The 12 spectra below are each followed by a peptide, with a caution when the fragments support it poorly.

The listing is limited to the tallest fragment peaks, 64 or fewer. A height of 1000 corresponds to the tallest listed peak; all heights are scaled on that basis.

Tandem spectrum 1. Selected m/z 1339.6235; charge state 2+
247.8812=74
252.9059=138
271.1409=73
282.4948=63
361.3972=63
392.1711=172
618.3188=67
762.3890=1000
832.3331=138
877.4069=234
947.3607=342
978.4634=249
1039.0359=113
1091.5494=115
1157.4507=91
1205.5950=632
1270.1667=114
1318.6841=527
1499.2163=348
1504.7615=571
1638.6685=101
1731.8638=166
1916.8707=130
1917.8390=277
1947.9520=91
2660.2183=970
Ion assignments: y3 (392.1711) | y7 (762.3890) | b7 (832.3331) | y8 (877.4069) | b8 (947.3607) | y9 (978.4634) | y10 (1091.5494) | b10-NH3 (1157.4507) | y11 (1205.5950) | y12 (1318.6841) | y13 (1504.7615) | y15 (1731.8638) | b16 (1916.8707) | y17 (1947.9520)
Candidate: C[+39.9949]ALC[+57.0215]DKTDNLWLNLTDGSILC[+57.0215]GR (medium)
Neutral mass: 2677.232 Da

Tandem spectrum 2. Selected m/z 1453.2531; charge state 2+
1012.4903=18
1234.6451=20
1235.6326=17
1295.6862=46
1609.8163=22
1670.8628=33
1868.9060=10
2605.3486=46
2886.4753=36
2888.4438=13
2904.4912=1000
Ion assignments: b12 (1234.6451) | y11 (1295.6862) | b15 (1609.8163) | y14 (1670.8628) | y23 (2605.3486) | parent (2904.4912)
Candidate: AIDRGPPVLAEDFLDIQGQPINPWSR at M+1 (low)
Neutral mass: 2904.492 Da (M+1 peak)

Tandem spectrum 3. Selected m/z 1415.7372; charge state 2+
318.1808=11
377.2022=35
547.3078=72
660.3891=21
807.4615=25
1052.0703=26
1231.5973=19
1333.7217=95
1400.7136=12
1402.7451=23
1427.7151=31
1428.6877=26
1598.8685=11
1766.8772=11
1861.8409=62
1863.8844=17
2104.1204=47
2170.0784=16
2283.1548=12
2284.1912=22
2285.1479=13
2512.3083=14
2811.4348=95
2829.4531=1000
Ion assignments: b3 (318.1808) | y3 (377.2022) | y5 (547.3078) | y6 (660.3891) | y7 (807.4615) | y18++ (1052.0703) | b10 (1231.5973) | y12 (1402.7451) | b12 (1427.7151) | y14 (1598.8685) | b15 (1766.8772) | b18 (2170.0784) | b19 (2283.1548) | y21 (2512.3083) | parent (2829.4531)
Candidate: GLFFFDNSFRPVPLEQQFIGITEK at M+1 (fairly high)
Modified residues: none | From protein: U5 small nuclear ribonucleoprotein 200 kDa helicase (NEMVEDRAFT_v1g158557, A7RH22) | Neutral mass: 2829.460 Da (M+1 peak) | Residues whose order the peaks leave open: G1-F3, F4-D6, N7-R10, P11-V12, P13-E15, G20-I21, T22-K24

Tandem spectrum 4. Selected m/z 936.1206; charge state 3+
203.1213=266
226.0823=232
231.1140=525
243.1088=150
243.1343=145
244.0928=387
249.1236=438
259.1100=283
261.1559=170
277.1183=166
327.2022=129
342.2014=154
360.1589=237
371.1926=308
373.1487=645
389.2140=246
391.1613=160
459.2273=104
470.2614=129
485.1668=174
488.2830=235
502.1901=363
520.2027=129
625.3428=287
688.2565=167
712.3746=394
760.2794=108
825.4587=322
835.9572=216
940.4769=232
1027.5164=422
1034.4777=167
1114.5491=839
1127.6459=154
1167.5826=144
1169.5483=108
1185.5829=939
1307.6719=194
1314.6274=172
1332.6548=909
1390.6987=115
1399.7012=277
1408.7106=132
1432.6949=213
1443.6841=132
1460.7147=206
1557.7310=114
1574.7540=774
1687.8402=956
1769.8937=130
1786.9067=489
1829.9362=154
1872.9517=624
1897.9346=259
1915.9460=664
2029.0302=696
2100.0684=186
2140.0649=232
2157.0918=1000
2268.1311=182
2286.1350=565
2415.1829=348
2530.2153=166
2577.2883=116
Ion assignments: int NE-H2O (226.0823) | int NQ (243.1088) | int LE (243.1343) | int NE (244.0928) | a2 (249.1236) | b2-H2O (259.1100) | y2 (261.1559) | b2 (277.1183) | int VLN (327.2022) | int LEV (342.2014) | int EGAL (371.1926) | b3-H2O (373.1487) | y3 (389.2140) | b3 (391.1613) | y4 (488.2830) | b4-H2O (502.1901) | b4 (520.2027) | y5 (625.3428) | b6-H2O (688.2565) | y6 (712.3746) | b7-NH3 (760.2794) | y7 (825.4587) | y8 (940.4769) | y9 (1027.5164) | y10 (1114.5491) | y11-H2O (1167.5826) | y11 (1185.5829) | y12 (1332.6548) | y13-NH3 (1443.6841) | y13 (1460.7147) | y14-NH3 (1557.7310) | y14 (1574.7540) | y15 (1687.8402) | y16-NH3 (1769.8937) | y16 (1786.9067) | y17-H2O (1897.9346) | y17 (1915.9460) | y18 (2029.0302) | y19 (2100.0684) | y20-NH3 (2140.0649) | y20 (2157.0918) | y21-H2O (2268.1311) | y21 (2286.1350) | y22 (2415.1829)
Candidate: EFNEEGALEVLNQFASSDLSHVQNK at M+1 (high)
Modified residues: none | From protein: RRM domain-containing protein (NEMVEDRAFT_v1g209974, A7SC28) | Neutral mass: 2805.340 Da (M+1 peak) | Residues whose order the peaks leave open: E1-F2, N24-K25

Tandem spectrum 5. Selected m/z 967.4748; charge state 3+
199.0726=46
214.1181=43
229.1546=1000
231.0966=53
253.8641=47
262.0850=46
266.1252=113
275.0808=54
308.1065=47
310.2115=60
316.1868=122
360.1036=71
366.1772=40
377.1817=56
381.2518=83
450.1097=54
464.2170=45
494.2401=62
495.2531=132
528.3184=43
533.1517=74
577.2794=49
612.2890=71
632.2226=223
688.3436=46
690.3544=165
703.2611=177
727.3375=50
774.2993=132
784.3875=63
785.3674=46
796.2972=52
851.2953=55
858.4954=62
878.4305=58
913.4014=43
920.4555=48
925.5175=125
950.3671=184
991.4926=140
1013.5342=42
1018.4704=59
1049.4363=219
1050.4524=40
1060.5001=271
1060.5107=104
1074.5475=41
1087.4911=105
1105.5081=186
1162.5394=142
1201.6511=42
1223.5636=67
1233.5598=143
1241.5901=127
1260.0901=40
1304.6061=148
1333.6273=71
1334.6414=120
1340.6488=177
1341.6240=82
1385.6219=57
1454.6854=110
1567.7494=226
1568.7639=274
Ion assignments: y2 (229.1546) | int IPV (310.2115) | y3 (316.1868) | b3 (366.1772) | int YVN (377.1817) | int PVIA (381.2518) | int SYVN (464.2170) | b4 (494.2401) | int PVIAF (528.3184) | b11-H2O++ (612.2890) | int PVIAFC[+57.0215] (688.3436) | b6 (690.3544) | b14++ (784.3875) | b8 (920.4555) | b9 (991.4926) | b10-H2O (1060.5107) | b11-H2O (1223.5636) | b11 (1241.5901) | y12 (1333.6273) | b12 (1340.6488) | b13 (1454.6854) | b14 (1567.7494) | b14 13C (1568.7639)
Candidate: IDHQPVTEASYVNIPVIAFC[+57.0215]NTDSPL (fairly high)
Modified residues: carbamidomethylation on C20 | Precursor mass error: -1.3 ppm | From protein: Small ribosomal subunit protein uS2 (v1g198553, A7RKS5) | Neutral mass: 2899.403 Da | Termini: one end was not made by the enzyme | Residues whose order the peaks leave open: I1-H3, P5-V6, T7-E8, S10-Y11, P15-D23, P25-L26

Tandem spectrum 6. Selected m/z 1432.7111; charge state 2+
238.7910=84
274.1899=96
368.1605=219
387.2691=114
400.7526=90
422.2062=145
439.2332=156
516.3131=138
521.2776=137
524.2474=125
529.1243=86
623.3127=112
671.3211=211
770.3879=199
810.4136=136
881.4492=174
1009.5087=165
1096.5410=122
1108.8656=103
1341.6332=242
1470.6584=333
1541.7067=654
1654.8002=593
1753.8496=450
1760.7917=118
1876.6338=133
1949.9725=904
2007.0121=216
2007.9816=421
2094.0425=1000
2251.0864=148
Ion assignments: y2 (274.1899) | b3 (368.1605) | y3 (387.2691) | y4 (516.3131) | b6 (671.3211) | b7 (770.3879) | y6 (810.4136) | y7 (881.4492) | y9 (1009.5087) | y10 (1096.5410) | y12 (1341.6332) | y13 (1470.6584) | y14 (1541.7067) | y15 (1654.8002) | y16 (1753.8496) | y18 (1949.9725) | y19 (2007.0121) | y20 (2094.0425)
Candidate: FGYVFGVSGPVVIAENMSGAAMYELVR at M+1 (high)
Modified residues: none | From protein: H(+)-transporting two-sector ATPase (NEMVEDRAFT_v1g246966, A7SRN1) | Neutral mass: 2863.408 Da (M+1 peak) | Residues whose order the peaks leave open: F1-Y3, V4-G6, P10-V11, N16-M17, G19-A20, M22-Y23, V26-R27

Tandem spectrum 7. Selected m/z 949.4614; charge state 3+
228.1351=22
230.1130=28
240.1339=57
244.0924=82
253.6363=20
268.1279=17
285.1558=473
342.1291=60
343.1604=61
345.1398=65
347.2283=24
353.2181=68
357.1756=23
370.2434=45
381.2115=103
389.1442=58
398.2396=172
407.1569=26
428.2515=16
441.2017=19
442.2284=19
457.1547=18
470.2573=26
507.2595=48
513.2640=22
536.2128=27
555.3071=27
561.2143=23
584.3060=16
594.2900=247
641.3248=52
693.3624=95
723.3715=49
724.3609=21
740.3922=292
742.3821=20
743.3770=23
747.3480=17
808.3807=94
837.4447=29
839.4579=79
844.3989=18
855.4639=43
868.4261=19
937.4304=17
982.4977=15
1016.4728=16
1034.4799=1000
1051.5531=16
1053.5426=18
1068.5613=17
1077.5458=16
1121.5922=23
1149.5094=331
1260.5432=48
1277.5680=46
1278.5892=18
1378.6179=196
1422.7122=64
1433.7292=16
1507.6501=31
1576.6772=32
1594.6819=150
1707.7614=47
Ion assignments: int QV (228.1351) | int QT (230.1130) | int DQ (244.0924) | b2-NH3 (268.1279) | b2 (285.1558) | int DPE (342.1291) | int DQV (343.1604) | int TQD (345.1398) | y3 (347.2283) | int IDQ (357.1756) | a3 (370.2434) | b3-NH3 (381.2115) | b3 (398.2396) | int VVQT (428.2515) | int DQVV (442.2284) | int DPED (457.1547) | int LIDQ (470.2573) | y4 (507.2595) | b4 (513.2640) | y5 (594.2900) | b5 (641.3248) | y6 (693.3624) | b6-NH3 (723.3715) | b6 (740.3922) | y7 (808.3807) | b7 (839.4579) | y8 (937.4304) | y9-H2O (1016.4728) | y9 (1034.4799) | b9-NH3 (1051.5531) | b9 (1068.5613) | b10-H2O (1121.5922) | y10 (1149.5094) | y11-NH3 (1260.5432) | y11 (1277.5680) | y12 (1378.6179) | y13 (1507.6501) | y14-H2O (1576.6772) | y14 (1594.6819) | y15 (1707.7614)
Candidate: [+43.0058]-QLIDQVVQTALSETQDPEDVSC[+57.0215]TVK (fairly high)
Modified residues: carbamylation on the N-terminus and carbamidomethylation on C22 | Precursor mass error: -1.0 ppm | From protein: Clathrin heavy chain (NEMVEDRAFT_v1g163153, A7RVC0) | Neutral mass: 2845.362 Da | Residues whose order the peaks leave open: Q1-L2, Q8-T9, T23-K25

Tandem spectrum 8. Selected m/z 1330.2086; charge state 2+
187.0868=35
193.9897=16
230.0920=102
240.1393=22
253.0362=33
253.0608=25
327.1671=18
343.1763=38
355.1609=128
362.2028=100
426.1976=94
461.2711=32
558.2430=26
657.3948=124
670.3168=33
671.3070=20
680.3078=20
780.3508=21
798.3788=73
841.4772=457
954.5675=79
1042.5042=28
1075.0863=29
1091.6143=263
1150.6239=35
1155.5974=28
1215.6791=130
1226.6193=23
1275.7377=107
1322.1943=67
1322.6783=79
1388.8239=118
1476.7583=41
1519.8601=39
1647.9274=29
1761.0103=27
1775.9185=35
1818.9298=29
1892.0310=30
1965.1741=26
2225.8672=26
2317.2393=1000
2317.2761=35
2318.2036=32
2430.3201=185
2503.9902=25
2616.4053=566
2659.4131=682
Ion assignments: b1 (230.0920) | b2 (343.1763) | int PAGE (355.1609) | y3 (362.2028) | int PAGEA (426.1976) | y4 (461.2711) | y6 (657.3948) | y8 (841.4772) | y9 (954.5675) | y20++ (1075.0863) | y10 (1091.6143) | y22-NH3++ (1150.6239) | y23++ (1215.6791) | y12 (1275.7377) | y13 (1388.8239) | y14 (1519.8601) | y15 (1647.9274) | y16 (1761.0103) | b16 (1818.9298) | y17 (1892.0310) | y22 (2317.2393) | y23 (2430.3201) | parent (2659.4131)
Candidate: [+43.0058]-WLPAGEAMLQMIAIHLPSPVVSQK (fairly high)
Modified residues: carbamylation on the N-terminus | Precursor mass error: +0.0 ppm | From protein: Tr-type G domain-containing protein (NEMVEDRAFT_v1g162182, A7RSB9) | Neutral mass: 2658.403 Da | Residues whose order the peaks leave open: P3-A4, G5-A7, A13-I14, P17-S18, P19-V20, S22-K24

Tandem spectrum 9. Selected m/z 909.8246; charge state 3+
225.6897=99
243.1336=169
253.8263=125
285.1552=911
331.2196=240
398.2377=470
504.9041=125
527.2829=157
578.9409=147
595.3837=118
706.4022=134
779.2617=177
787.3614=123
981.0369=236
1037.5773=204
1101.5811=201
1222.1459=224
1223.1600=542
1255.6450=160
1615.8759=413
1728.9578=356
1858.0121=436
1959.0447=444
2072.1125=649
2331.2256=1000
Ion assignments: int IE (243.1336) | b2 (285.1552) | y2 (331.2196) | b3 (398.2377) | b4 (527.2829) | y5 (706.4022) | y21++ (1222.1459) | y14 (1615.8759) | y15 (1728.9578) | y16 (1858.0121) | y17 (1959.0447) | y18 (2072.1125)
Candidate: [+43.0058]-QIIEELTELPVVVELASDFLDRR (low)
Neutral mass: 2726.452 Da

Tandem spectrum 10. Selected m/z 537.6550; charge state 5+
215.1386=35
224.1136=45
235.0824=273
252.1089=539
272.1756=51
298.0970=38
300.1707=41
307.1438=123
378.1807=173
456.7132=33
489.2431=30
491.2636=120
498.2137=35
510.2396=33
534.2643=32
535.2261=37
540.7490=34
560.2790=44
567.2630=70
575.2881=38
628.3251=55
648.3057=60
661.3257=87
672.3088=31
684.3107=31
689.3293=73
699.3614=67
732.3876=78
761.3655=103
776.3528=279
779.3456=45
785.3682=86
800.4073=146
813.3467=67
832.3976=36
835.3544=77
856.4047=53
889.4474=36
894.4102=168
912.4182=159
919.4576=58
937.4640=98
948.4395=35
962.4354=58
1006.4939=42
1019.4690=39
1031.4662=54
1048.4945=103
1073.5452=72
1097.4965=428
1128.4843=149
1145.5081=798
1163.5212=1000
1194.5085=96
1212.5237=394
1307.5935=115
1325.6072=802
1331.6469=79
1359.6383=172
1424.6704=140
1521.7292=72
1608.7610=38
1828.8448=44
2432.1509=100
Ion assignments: a2 (224.1136) | b2-NH3 (235.0824) | b2 (252.1089) | int C[+57.0215]H (298.0970) | y2 (307.1438) | y3 (378.1807) | y4 (491.2636) | int PGEIH (534.2643) | b5 (535.2261) | y5 (628.3251) | b6 (648.3057) | y6 (699.3614) | y13++ (761.3655) | b7 (785.3682) | y7 (800.4073) | b8 (856.4047) | y8-H2O (919.4576) | y8 (937.4640) | y9 (1097.4965) | b11-H2O (1145.5081) | b11 (1163.5212) | y10-H2O (1194.5085) | y10 (1212.5237) | y11-H2O (1307.5935) | y11 (1325.6072) | a13 (1331.6469) | b13 (1359.6383) | y12 (1424.6704) | y13 (1521.7292) | y14 (1608.7610) | y16 (1828.8448)
Candidate: NHPGEIHAGYSPVLDC[+57.0215]HTAHIAC[+57.0215]K (high)
Modified residues: carbamidomethylation on C16 and carbamidomethylation on C23 | Precursor mass error: +0.1 ppm | Neutral mass: 2683.239 Da | Termini: one end was not made by the enzyme | Residues whose order the peaks leave open: N1-H2, P3-E5, G9-Y10, C23-K24

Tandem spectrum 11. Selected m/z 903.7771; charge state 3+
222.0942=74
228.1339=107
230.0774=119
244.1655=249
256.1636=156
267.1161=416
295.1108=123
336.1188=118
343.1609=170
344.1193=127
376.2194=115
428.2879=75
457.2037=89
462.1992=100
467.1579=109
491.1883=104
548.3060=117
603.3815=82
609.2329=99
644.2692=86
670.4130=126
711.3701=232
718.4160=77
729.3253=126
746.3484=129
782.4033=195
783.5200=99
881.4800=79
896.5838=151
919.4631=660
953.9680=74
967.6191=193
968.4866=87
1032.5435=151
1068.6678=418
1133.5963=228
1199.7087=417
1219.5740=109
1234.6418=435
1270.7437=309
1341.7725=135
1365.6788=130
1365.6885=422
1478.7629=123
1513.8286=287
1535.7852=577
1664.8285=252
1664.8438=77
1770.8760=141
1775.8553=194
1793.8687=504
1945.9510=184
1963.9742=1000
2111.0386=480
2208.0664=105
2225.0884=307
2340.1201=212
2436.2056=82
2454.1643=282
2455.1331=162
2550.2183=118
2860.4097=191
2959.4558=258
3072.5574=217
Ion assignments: int IN (228.1339) | int ND (230.0774) | b2 (256.1636) | int IND (343.1609) | int NDN (344.1193) | y3 (376.2194) | int INDN (457.2037) | int NDNF (491.1883) | y5 (548.3060) | y6 (711.3701) | b6-NH3 (729.3253) | b6 (746.3484) | y7 (782.4033) | y8 (919.4631) | y17++ (953.9680) | y9 (1032.5435) | y10 (1133.5963) | y11 (1234.6418) | y12 (1365.6788) | y13 (1478.7629) | y14 (1535.7852) | y15 (1664.8285) | y16-H2O (1775.8553) | y16 (1793.8687) | y18-H2O (1945.9510) | y18 (1963.9742) | y19 (2111.0386) | y20-NH3 (2208.0664) | y20 (2225.0884) | y21 (2340.1201) | y22 (2454.1643) | y23-NH3 (2550.2183)
Candidate: [+43.0058]-VINDNFGLEEGLMTTIHAYTATQK (medium)
Neutral mass: 2708.309 Da

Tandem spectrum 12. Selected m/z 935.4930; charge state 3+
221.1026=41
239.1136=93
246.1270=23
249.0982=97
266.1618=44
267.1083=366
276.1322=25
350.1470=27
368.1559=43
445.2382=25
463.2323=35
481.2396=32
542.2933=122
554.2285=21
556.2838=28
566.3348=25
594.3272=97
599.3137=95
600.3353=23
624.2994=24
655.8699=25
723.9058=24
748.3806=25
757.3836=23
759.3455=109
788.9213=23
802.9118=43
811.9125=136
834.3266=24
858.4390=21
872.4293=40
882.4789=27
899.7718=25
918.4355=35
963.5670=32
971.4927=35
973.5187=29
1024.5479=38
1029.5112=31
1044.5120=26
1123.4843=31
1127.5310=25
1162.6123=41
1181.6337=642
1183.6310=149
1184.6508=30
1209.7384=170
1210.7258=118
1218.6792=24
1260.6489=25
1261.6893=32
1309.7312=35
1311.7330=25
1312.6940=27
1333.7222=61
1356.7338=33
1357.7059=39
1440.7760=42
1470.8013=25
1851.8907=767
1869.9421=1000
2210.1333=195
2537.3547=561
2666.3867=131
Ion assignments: a2 (239.1136) | b2-H2O (249.0982) | int HK (266.1618) | b2 (267.1083) | b3-H2O (350.1470) | b3 (368.1559) | y5 (445.2382) | b4-H2O (463.2323) | b4 (481.2396) | y6 (542.2933) | b5 (594.3272) | y7 (599.3137) | y14++ (723.9058) | b6 (757.3836) | y8 (759.3455) | b13-H2O++ (802.9118) | b13++ (811.9125) | b7 (858.4390) | y9 (872.4293) | y10 (971.4927) | y18++ (973.5187) | b8 (1044.5120) | y12 (1181.6337) | y23-NH3++ (1260.6489) | y13 (1309.7312) | y24++ (1333.7222) | y20 (2210.1333) | y23 (2537.3547) | y24 (2666.3867)
Candidate: HETLLYTWLAEHKPLVLC[+57.0215]GPPGSGK at M+1 (high)
Modified residues: carbamidomethylation on C18 | From protein: Dynein heavy chain, cytoplasmic (NEMVEDRAFT_v1g241316, A7RXA1) | Neutral mass: 2803.457 Da (M+1 peak) | Residues whose order the peaks leave open: L9-E11, P14-L15, P21-K25

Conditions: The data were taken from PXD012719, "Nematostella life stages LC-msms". The sample analysed here came from Nematostella vectensis. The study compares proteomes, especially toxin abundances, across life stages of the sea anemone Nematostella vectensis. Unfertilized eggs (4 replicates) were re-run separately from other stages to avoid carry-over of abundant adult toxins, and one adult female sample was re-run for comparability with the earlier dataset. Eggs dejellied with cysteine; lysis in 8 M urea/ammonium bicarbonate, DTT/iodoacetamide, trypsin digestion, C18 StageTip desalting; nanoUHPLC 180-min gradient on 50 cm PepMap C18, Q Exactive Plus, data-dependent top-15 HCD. The digesting enzyme was trypsin. Charge deconvolution was applied to those fragments whose charge was readable.